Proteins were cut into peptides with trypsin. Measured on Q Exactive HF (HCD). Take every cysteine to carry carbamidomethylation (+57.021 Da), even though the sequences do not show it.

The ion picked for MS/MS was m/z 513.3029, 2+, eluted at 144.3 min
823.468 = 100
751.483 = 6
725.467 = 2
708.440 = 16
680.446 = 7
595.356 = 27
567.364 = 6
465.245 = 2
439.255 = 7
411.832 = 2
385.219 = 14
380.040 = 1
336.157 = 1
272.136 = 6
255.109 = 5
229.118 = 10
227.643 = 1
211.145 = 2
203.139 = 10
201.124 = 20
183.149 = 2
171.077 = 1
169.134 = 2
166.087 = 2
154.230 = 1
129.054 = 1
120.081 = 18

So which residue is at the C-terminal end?
Alanine, i.e. A.

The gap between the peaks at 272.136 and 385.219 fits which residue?
The interval measures 113.083 and matches leucine or isoleucine (L/I), residue mass 113.084.

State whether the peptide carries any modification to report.
The answer is no.

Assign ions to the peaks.
203.139 is y2+; 272.136 is b2+; 385.219 is b3+; 595.356 is b5+; 708.440 is b6+; 823.468 is b7+; 255.109 is b2-NH3+; 465.245 is b4-NH3+; 567.364 is a5+; 680.446 is a6+; 183.149 is internal LP-CO; 201.124 is internal LD-CO; 211.145 is internal LP; 229.118 is internal LD; 439.255 is internal PLLD

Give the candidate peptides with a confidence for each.
1. DRLPLLDIA (99%)

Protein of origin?
Phytanoyl-CoA hydroxylase-interacting protein (PHYHIP, Q92561), residues 252 to 260.

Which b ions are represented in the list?
b2, b3, b5, b6 and b7.

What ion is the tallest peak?
Ion b7+ is the peak at m/z 823.468: the first 7 residues (DRLPLLD), charge 1+.

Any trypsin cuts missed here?
Missed after R2; count 1.